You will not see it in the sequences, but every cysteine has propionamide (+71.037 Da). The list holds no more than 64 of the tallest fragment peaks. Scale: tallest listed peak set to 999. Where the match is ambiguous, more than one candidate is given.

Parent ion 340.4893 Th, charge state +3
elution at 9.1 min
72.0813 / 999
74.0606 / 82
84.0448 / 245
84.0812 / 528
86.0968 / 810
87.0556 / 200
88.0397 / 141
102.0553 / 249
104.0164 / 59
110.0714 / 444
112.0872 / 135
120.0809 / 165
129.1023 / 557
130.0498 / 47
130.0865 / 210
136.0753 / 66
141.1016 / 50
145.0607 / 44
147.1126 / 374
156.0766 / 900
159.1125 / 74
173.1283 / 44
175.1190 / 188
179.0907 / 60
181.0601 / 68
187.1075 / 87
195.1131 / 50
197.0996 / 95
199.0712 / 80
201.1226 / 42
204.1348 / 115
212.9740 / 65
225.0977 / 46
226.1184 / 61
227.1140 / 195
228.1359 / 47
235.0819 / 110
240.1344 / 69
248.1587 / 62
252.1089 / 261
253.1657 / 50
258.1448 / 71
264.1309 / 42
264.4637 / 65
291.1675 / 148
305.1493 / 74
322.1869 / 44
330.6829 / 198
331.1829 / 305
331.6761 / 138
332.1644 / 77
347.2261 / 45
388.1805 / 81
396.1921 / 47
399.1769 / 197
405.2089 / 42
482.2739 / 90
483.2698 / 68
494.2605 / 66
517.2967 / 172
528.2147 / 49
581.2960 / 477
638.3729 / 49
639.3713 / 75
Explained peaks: y1-H2O at 129.1023, imm(K-NH3) at 84.0812, imm(H) at 110.0714, y1 at 147.1126, b2 at 252.1089, imm(E) at 102.0553, imm(E-H2O) at 84.0448, y1-NH3 at 130.0865, a1 at 87.0556, b3 at 399.1769, imm(F) at 120.0809, y3 at 291.1675, y2 at 204.1348, b2-NH3 at 235.0819, y2-NH3 at 187.1075, y1 2+ at 74.0606, y4-NH3 at 388.1805, b4 at 528.2147, y4 at 405.2089
Best match: NHFESNSGK (99%)
Calculated monoisotopic mass: 1018.4468 Da
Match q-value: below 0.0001
Source protein: Leucine--tRNA ligase, cytoplasmic (LARS1, A0A3S5ZPT9)
Stretches of unproven order: N1-H2

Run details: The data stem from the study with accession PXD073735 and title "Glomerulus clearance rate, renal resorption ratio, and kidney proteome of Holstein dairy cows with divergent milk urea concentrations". The sample under study is from Bos taurus. Protease for the digest: trypsin. MS instrument: Q Exactive HF.